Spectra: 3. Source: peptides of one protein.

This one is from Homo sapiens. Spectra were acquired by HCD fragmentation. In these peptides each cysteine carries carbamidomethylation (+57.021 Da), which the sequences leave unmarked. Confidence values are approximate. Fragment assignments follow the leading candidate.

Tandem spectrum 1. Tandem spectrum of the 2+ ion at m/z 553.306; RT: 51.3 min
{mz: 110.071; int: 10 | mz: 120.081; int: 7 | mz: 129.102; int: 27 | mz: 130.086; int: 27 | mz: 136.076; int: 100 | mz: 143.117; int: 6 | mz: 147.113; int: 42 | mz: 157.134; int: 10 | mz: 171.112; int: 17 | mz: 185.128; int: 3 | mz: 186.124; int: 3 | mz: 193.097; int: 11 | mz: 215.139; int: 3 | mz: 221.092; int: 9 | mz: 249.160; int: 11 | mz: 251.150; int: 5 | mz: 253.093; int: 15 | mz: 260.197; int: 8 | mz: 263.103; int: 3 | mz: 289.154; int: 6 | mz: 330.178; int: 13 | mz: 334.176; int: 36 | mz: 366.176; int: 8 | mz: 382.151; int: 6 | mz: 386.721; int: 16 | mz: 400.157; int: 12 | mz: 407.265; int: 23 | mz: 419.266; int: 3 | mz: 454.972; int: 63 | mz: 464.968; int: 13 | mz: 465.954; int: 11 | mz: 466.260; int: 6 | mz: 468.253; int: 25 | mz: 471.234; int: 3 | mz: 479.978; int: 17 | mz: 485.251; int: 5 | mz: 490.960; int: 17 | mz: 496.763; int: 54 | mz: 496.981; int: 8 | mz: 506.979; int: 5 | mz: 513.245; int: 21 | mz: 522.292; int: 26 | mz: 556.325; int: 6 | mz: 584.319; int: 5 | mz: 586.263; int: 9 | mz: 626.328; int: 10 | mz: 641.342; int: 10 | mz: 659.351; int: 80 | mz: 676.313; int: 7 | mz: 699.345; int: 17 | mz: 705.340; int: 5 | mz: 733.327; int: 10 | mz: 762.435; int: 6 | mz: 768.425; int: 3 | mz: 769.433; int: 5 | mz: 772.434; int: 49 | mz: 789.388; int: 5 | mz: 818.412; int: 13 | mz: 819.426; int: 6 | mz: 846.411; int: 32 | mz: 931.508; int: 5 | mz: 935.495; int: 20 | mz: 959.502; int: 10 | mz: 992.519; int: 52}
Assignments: immonium H 110.07, immonium F 120.08, y1-H2O 129.10, y1-NH3 130.09, immonium Y 136.08, a2 143.12, y1 147.11, b2 171.11, GY-CO internal 193.10, GY internal 221.09, LH internal 251.15, HD internal 253.09, y2 260.20, DF internal 263.10, y5²⁺ 330.18, b3 334.18, LHD internal 366.18, y6²⁺ 386.72, y3 407.27, y7²⁺ 468.25, GYLH internal 471.23, y8²⁺ 496.76, LHDF internal 513.25, y4 522.29, a5 556.33, b5 584.32, y5-H2O 641.34, y5 659.35, b6 699.35, y6 772.43, b7 846.41, a8 931.51, y7 935.50, b8 959.50, y8 992.52
Putative IDs:
#1 LGYLHDFLK	very high

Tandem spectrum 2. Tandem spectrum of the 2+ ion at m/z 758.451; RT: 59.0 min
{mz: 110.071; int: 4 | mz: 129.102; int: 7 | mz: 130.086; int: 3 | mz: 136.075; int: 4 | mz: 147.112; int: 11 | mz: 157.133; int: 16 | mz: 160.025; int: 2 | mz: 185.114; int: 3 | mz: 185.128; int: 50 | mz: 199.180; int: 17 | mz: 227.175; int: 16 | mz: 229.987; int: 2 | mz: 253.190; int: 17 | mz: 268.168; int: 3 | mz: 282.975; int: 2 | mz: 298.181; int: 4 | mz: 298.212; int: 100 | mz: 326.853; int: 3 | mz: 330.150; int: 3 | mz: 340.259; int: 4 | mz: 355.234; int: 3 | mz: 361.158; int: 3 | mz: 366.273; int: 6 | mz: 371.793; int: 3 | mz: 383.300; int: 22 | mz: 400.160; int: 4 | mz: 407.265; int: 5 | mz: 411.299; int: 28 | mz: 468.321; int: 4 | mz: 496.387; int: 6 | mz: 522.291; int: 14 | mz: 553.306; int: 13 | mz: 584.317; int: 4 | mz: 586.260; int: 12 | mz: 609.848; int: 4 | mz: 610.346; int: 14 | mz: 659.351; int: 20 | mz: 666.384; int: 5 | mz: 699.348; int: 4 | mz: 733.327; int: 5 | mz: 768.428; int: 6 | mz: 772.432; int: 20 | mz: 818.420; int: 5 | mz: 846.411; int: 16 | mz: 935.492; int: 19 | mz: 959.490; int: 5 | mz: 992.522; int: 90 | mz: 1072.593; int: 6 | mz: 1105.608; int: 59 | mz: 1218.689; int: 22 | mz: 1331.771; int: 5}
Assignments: immonium H 110.07, y1-H2O 129.10, y1-NH3 130.09, immonium Y 136.08, y1 147.11, a2 157.13, b2 185.13, LL-CO internal 199.18, LL internal 227.18, b3 298.21, LLL internal 340.26, a4 383.30, HDF internal 400.16, y3 407.27, b4 411.30, y4 522.29, y9²⁺ 553.31, y10²⁺ 609.85, y5 659.35, y11²⁺ 666.38, y6 772.43, y7 935.49, y8 992.52, y9 1105.61, y10 1218.69, y11 1331.77
Putative IDs:
#1 LALLLGYLHDFLK	very high

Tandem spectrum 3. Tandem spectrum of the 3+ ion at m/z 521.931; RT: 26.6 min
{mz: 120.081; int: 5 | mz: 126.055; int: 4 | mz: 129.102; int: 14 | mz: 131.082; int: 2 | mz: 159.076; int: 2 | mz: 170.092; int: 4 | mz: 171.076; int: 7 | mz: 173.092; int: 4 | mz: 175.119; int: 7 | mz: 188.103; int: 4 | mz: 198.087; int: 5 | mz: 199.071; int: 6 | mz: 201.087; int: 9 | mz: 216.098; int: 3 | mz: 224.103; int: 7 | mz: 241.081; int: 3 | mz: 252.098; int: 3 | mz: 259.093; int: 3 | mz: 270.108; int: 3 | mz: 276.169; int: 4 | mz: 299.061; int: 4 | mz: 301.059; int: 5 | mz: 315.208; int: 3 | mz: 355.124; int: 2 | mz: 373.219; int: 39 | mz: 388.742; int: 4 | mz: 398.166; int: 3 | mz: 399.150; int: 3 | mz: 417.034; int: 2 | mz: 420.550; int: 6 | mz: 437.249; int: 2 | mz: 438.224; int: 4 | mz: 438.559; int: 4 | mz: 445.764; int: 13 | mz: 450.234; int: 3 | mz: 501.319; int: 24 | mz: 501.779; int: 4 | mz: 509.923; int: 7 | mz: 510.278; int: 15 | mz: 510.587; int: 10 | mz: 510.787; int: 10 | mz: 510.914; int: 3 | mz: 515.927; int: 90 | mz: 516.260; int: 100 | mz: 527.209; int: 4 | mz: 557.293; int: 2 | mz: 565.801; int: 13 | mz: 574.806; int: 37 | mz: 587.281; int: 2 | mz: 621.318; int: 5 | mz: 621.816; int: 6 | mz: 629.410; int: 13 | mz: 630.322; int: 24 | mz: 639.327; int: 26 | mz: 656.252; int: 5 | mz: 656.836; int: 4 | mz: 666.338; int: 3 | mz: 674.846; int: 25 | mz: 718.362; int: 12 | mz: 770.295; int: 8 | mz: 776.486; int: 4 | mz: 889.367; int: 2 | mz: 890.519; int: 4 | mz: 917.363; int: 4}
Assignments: immonium F 120.08, SA-CO internal 131.08, SA internal 159.08, AE-CO internal 173.09, y1 175.12, a2 188.10, b2-H2O 198.09, b2-NH3 199.07, AE internal 201.09, b2 216.10, EE-H2O internal 241.08, EE internal 259.09, b3-NH3 270.11, y2 276.17, y5²⁺ 315.21, y3 373.22, y6²⁺ 388.74, b4-H2O 398.17, b4-NH3 399.15, y7-NH3²⁺ 437.25, y7²⁺ 445.76, y11³⁺ 450.23, y4 501.32, prec-H2O³⁺ 515.93, prec-H2O³⁺+i 516.26, b5-H2O 527.21, y9-H2O²⁺ 565.80, y9²⁺ 574.81, b10-H2O²⁺ 587.28, y5 629.41, y10-H2O²⁺ 630.32, y10²⁺ 639.33, b6-H2O 656.25, y11-NH3²⁺ 666.34, y11²⁺ 674.85, y12²⁺ 718.36, b7-H2O 770.30, y7 890.52, b8-H2O 917.36
Putative IDs:
#1 QSAEEENFKKPTR	very high

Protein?
Mortality factor 4-like protein 2 (MORF4L2, Q15014).

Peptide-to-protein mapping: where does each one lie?
QSAEEENFKKPTR (14-26), LALLLGYLHDFLK (249-261), LGYLHDFLK (253-261).

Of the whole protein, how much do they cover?
Covered residues: 26/288 (9%).